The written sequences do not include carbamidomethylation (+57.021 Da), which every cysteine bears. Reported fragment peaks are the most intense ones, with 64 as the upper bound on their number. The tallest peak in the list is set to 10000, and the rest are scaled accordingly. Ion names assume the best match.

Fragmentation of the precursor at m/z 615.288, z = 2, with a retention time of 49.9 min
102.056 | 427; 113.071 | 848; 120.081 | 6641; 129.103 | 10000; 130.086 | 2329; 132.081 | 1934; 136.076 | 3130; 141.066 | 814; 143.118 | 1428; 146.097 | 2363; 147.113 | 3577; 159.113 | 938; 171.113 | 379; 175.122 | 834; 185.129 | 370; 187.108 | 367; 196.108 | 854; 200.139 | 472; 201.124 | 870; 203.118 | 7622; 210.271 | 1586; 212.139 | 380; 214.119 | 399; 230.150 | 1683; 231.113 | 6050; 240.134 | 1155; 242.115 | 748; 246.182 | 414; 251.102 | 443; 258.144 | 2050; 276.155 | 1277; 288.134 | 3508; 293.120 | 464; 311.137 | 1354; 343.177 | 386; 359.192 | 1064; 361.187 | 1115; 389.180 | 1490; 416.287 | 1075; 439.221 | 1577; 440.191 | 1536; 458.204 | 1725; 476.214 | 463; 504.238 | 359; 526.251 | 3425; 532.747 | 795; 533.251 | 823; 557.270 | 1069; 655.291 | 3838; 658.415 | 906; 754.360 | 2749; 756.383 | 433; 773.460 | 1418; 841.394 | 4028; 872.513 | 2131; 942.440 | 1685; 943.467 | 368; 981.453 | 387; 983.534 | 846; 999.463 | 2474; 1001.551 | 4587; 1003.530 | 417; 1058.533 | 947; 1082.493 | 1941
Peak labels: y1 at 147.11, y2 at 276.16, y3 at 439.22, y4 at 526.25, y5 at 655.29, y6 at 754.36, y7 at 841.39, y8 at 942.44, y9 at 999.46, b2 at 231.11, b3 at 288.13, b4 at 389.18, b5 at 476.21, y1-H2O at 129.10, y1-NH3 at 130.09, y2-H2O at 258.14, y9-H2O at 981.45, b5-H2O at 458.20, b6-H2O at 557.27, a1 at 146.10, a2 at 203.12, a4 at 361.19, internal-SV-CO at 159.11, internal-SV at 187.11, internal-SY at 251.10, imm(E) at 102.06, imm(F) at 120.08, imm(Y) at 136.08
Sequence: (+26)-FGGTSVESYEK (80%)
Observed mass: 1228.561 Da

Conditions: Species: Clostridioides difficile 630. The study characterises CotL, a spore coat protein of Clostridioides difficile needed for assembly of the spore coat and exosporium. Shotgun proteomics of purified spores was used to identify spore proteins. Only one run, from strain 630 spores, is deposited here. Conditions of this sample: strain: 630; material: spores; extract: total spore proteins, urea 8 M. Proteolysis: trypsin. Acquired on Q Exactive HF with HCD.